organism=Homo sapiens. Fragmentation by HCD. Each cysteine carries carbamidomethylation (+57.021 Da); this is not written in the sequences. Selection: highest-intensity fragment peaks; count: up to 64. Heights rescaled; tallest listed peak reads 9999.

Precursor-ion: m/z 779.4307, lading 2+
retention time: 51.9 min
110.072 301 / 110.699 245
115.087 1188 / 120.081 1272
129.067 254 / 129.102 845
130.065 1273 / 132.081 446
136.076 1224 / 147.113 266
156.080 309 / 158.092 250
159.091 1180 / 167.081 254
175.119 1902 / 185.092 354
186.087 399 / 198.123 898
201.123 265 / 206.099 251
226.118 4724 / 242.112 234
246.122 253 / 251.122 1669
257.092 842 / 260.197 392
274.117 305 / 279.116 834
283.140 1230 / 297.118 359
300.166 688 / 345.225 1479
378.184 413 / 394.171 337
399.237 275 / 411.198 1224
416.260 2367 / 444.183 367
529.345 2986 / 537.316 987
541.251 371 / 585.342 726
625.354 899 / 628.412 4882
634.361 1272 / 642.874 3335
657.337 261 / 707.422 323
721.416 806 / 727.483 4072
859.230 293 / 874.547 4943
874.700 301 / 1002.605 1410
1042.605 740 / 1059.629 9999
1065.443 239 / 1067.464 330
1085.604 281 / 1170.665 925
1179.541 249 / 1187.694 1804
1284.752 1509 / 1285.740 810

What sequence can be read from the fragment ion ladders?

The precursor has m/z 779.4307 and charge 2+, which gives a neutral mass of 1556.847 Da.

With water plus a proton (19.018) as the starting point, the y ladder from the C-terminus reads:
y1 175.119: +156.101 = R
y3 345.225: +170.106 = a gap that may be A + V, or G + L/I (this step gives no order)
y4 416.260: +71.035 = A
y5 529.345: +113.085 = L/I
y6 628.412: +99.067 = V
y7 727.483: +99.071 = V
y8 874.547: +147.064 = F
y9 1002.605: +128.058 = Q
y10 1059.629: +57.024 = G
y11 1187.694: +128.065 = Q
y12 1284.752: +97.058 = P
MH+ - last y ion: 273.10 = a gap that may be C(+57.02) + L/I, or S + W (this step gives no order)

These singly charged ions give only part of the sequence: <gap 273.10>PQGQFVVLA<gap 170.106>R. Mass does not tell L from I, so L stands for either.

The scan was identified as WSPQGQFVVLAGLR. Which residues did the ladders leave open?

WS weighs 273.111, for the gap of 273.10.
GL weighs 170.106, for the gap of 170.106.
The whole peptide comes to 1556.846 Da, against 1556.847 measured.

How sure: 99%
Peak identities:
120.081	Imm-F
129.067	int AG
158.092	y(1)-NH3
159.091	Imm-W
167.081	int SP-H2O
175.119	y(1)
185.092	int SP
186.087	int QG
198.123	int PQ-CO
226.118	int PQ
246.122	a(2)
274.117	b(2)
283.140	int PQG
345.225	y(3)
399.237	y(4)-NH3
411.198	int PQGQ
416.260	y(4)
529.345	y(5)
628.412	y(6)
634.361	y(12)-NH3^2
642.874	y(12)^2
657.337	int PQGQFV
727.483	y(7)
874.547	y(8)
1002.605	y(9)
1042.605	y(10)-NH3
1059.629	y(10)
1170.665	y(11)-NH3
1187.694	y(11)
1284.752	y(12)